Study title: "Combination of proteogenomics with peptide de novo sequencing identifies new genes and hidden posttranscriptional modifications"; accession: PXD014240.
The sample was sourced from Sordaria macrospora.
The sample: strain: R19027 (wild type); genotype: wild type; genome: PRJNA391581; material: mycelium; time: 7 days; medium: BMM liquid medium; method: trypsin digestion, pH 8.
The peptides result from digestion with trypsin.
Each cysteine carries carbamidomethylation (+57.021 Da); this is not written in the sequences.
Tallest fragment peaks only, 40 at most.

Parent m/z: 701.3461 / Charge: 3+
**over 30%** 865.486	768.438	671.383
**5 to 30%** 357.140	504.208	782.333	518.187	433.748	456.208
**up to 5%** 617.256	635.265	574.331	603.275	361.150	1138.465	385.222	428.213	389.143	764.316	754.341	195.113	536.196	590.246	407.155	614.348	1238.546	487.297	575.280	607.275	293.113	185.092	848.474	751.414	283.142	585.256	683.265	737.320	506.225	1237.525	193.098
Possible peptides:
- EGGYEVFPSGDVPPPSALAGR, firm
Modifications: none | Formula: C94H140N24O31 | Error: +2.3 ppm | Share of listed intensity explained: 85% | Backbone bonds with an ion: 10 of 20 | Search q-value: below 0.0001 | From protein: Alpha/beta hydrolase fold-3 domain-containing protein (SMACR_03885, A0A8S8ZKD8) | Protein positions: 619-639 | Taxon: Sordaria macrospora | Neutral mass: 2101.016 Da | Order not shown by the fragments: E1-Y4, P8-D11, A17-R21
Peak labels:
* 487.297 = y5+
* 574.331 = y6+
* 671.383 = y7+
* 768.438 = y8+
* 865.486 = y9+
* 407.155 = b4+
* 536.196 = b5+
* 635.265 = b6+
* 782.333 = b7+
* 1138.465 = b11+
* 1237.525 = b12+
* 751.414 = y8-NH3+
* 389.143 = b4-H2O+
* 518.187 = b5-H2O+
* 617.256 = b6-H2O+
* 764.316 = b7-H2O+
* 754.341 = a7+
* 185.092 = PS internal
* 195.113 = PP internal
* 293.113 = YE internal
* 357.140 = PSGD internal
* 456.208 = PSGDV internal